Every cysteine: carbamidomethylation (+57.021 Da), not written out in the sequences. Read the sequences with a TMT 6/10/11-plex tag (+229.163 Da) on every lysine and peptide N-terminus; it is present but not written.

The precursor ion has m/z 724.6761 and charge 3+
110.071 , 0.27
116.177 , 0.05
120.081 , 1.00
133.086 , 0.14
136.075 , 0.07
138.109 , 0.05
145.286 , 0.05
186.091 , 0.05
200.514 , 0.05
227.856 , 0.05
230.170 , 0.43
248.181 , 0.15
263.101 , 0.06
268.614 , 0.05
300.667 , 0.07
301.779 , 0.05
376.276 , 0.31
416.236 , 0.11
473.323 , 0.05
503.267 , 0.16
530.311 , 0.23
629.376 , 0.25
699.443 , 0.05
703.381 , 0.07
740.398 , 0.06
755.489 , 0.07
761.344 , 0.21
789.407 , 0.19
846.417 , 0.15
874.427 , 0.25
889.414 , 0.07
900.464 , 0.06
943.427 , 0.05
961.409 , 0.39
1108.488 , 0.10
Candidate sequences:
1. ADSPMDDFFQCVN(-nh3)GK [0.75]
2. something else [0.25]
Measured neutral mass: 2171.006 Da
Fragment matches: 120.081 immonium F, 230.170 tag ion, 961.409 b7, 376.276 y1, 629.376 y4, 530.311 y3, 789.407 y5, 503.267 b3, 416.236 b2, 1108.488 b8, 263.101 int. DF

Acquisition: Organism of origin: Homo sapiens. Sample conditions: material: vitreous humor. Protease used: trypsin. Which instrument and fragmentation? Orbitrap Exploris 480 and HCD.